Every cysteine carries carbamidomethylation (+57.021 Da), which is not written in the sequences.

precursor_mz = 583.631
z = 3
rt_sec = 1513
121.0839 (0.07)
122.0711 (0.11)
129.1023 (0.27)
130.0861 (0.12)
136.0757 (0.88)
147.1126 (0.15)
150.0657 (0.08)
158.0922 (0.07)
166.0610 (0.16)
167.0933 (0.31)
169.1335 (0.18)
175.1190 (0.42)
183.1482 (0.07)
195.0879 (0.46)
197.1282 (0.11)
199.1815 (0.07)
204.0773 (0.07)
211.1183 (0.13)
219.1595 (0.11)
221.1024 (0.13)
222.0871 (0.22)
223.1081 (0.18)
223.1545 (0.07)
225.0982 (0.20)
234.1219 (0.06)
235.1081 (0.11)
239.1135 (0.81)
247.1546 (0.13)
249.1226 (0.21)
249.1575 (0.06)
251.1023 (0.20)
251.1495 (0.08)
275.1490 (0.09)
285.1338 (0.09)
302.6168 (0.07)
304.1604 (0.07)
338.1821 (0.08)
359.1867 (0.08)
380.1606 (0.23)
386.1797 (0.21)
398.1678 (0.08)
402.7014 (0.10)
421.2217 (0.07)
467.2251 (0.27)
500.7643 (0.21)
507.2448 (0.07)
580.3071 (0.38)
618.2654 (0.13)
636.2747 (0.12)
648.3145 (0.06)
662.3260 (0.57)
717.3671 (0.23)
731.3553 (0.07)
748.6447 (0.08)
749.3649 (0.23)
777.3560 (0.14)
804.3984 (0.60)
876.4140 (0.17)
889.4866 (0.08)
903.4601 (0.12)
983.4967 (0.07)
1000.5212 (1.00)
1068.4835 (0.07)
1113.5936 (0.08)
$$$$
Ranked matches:
* THFSYLPVSHIYER, near certain
Formula: C82H117N21O22
Explained intensity: 66%
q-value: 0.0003
Protein: Acyl-CoA synthetase (PF3D7_0731600, Q8I6Z1)
Location: 333-346
Peak assignments:
| m/z | ion |
|---|---|
| 1000.5212 | y8 |
| 136.0757 | Imm-Y |
| 239.1135 | b2 |
| 804.3984 | y6 |
| 175.1190 | y1 |
| 580.3071 | y4 |
| 467.2251 | y3 |
| 717.3671 | y5 |
| 749.3649 | b6 |
| 380.1606 | internal FSY-H2O |
| 386.1797 | b3 |
| 500.7643 | y8++ |
| 225.0982 | internal SH |
| 251.1023 | internal SY |
| 223.1081 | internal SY-CO |
| 169.1335 | internal PV-CO |
| 211.1183 | a2 |
| 221.1024 | b2-H2O |
| 618.2654 | b5-H2O |
| 903.4601 | y7 |
| 636.2747 | b5 |
| 235.1081 | internal FS |
| 197.1282 | internal PV |
| 402.7014 | y6++ |
| 285.1338 | internal HF |
| 359.1867 | y5++ |
| 1113.5936 | y9 |
| 251.1495 | internal HI |
| 338.1821 | internal SHI |
| 398.1678 | internal FSY |
| 983.4967 | y8-NH3 |
| 304.1604 | y2 |
| 731.3553 | b6-H2O |
| 223.1545 | internal HI-CO |
| 421.2217 | internal PVSH |
| 158.0922 | y1-NH3 |

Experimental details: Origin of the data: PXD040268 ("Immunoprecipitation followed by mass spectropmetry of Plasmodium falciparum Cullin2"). This sample is of Plasmodium falciparum 3D7 origin. The study identifies interaction partners of Plasmodium falciparum Cullin-2 by anti-HA immunoprecipitation and mass spectrometry. Parasites expressing HA-tagged Cullin-2 (cDDHA knock-in, kept on trimethoprim) were compared with wild-type parasite control immunoprecipitates in three experiments. Conditions of this sample: material: asexual blood-stage parasites (saponin-isolated); genotype: PfCullin-2-cDDHA knock-in (HA-tagged); treatment: bait PfCullin-2-HA; extract: anti-HA immunoprecipitate. The peptides come from proteins digested with trypsin. The instrument in this experiment was Q Exactive HF; ions were fragmented by HCD.